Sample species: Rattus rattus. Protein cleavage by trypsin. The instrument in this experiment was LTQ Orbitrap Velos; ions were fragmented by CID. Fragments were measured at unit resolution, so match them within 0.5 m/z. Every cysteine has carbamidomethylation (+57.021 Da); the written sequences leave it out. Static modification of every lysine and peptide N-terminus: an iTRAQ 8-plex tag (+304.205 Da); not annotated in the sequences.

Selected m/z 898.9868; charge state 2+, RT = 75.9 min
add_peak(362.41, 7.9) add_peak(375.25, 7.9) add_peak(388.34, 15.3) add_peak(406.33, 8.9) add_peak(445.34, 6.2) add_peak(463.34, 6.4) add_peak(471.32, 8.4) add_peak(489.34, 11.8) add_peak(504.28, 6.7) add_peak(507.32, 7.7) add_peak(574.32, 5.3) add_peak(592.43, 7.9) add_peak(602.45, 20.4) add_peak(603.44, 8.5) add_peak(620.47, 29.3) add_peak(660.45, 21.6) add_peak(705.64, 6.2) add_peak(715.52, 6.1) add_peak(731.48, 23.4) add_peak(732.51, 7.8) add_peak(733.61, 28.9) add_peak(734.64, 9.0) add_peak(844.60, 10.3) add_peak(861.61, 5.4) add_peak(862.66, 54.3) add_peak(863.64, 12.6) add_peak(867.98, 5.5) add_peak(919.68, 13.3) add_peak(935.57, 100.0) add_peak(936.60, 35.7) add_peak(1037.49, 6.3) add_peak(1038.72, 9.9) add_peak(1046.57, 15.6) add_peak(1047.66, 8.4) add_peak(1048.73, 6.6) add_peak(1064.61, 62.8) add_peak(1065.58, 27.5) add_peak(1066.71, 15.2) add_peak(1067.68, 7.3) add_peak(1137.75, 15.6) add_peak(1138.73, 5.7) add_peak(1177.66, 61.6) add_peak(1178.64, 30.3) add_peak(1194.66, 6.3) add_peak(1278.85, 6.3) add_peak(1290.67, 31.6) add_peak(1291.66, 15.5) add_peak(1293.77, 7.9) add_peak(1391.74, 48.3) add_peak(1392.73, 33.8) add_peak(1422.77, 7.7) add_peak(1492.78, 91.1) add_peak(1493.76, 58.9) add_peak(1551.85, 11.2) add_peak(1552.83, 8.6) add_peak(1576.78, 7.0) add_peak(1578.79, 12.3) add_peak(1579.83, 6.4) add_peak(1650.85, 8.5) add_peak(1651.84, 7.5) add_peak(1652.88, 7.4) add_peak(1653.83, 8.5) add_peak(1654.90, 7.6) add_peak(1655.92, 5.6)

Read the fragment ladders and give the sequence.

In neutral form, the 2+ precursor at m/z 898.9868 has a mass of 1795.959 Da.

y series, C-terminal end first, starting from the mass of water plus a proton (19.018):
y 375.25: +356.23 = a gap, left open
y 504.28: +129.03 = E
y 603.44: +99.16 = V
y 660.45: +57.01 = G
y 731.48: +71.03 = A
y 935.57: +204.09 = tentatively F + G, or G + M(+15.99), order unknown
y 1064.61: +129.04 = E
y 1177.66: +113.05 = L/I
y 1290.67: +113.01 = L/I
y 1391.74: +101.07 = T
How far from the last y ion to MH+? 405.23 = T with the terminal +304.21

From the N-terminus, the b series, with one proton (1.007) as its origin:
b1 406.33: +405.32 = T with the terminal +304.21
b2 507.32: +100.99 = T
b3 620.47: +113.15 = L/I
b4 733.61: +113.14 = L/I
b5 862.66: +129.05 = E
b6 919.68: +57.02 = G
b7 1066.71: +147.03 = F
b8 1137.75: +71.04 = A
b9 1194.66: +56.91 = G
b10 1293.77: +99.11 = V
b11 1422.77: +129.00 = E
b12 1551.85: +129.08 = E
The gap from the last b ion to the whole peptide (MH+, less water) is 227.11, which corresponds to tentatively A + R, or L/I + N, or Q + V, order unknown

Reading, N- to C-terminus: TTLLEGFAGVEE<gap 227.11> (unresolved stretches are given as masses). I and L are not distinguished.

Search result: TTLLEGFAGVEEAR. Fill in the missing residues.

- AR: calculated 227.138, observed 227.11
Peptide mass: 1795.962 Da (calculated).

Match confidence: almost certain
Interpreted peaks: y9+ 935.57; y10+ 1064.61; y11+ 1177.66; b5+ 862.66; y13+ 1391.74; y9+ M+1 936.60; y13+ M+1 1392.73; y12+ 1290.67; y11+ M+1 1178.64; b3+ 620.47; b4+ 733.61; y10+ M+1 1065.58; y7+ 731.48; y6+ 660.45; b3-H2O+ 602.45; y10-H2O+ 1046.57; b8+ 1137.75; y12+ M+1 1291.66; b7+ 1066.71; b6+ 919.68; b5+ M+1 863.64; b2-H2O+ 489.34; b12+ 1551.85; b5-H2O+ 844.60; a7+ 1038.72; b4+ M+1 734.64; b1+ 406.33; b12+ M+1 1552.83; y5+ 603.44; y10-H2O+ M+1 1047.66; y3+ 375.25; a3+ 592.43; b10+ 1293.77; y7+ M+1 732.51; b11+ 1422.77; b2+ 507.32; b7+ M+1 1067.68; y4+ 504.28; b9+ 1194.66; a4+ 705.64; b4-H2O+ 715.52; b8+ M+1 1138.73; y8-NH3+ 861.61